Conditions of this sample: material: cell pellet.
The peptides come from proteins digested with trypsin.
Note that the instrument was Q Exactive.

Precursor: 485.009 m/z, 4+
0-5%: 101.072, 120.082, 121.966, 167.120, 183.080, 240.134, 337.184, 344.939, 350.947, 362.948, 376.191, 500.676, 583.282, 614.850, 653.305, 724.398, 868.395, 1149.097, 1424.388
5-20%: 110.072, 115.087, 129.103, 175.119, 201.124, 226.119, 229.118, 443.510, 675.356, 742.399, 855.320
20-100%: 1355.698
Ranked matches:
1) IDPQKPTEDREGPVSLR [strong]
Mods: none
Molecular formula: C82H137N25O29
Calculated mass: 1936.0014 Da
Matched intensity: 56%
Bonds covered: 4 of 16
Protein match: Uncharacterized protein (HMPREF9195_00692, A0AA87TGZ4)
Precursor neutral mass: 1936.007 Da
Order taken from the database: I1-D2, P3-Q4, P6-L16
Peak labels: 1355.698 is y_12; 175.119 is y_1; 226.119 is PQ internal; 201.124 is a_2; 742.399 is y_13^2; 229.118 is b_2; 101.072 is imm(Q)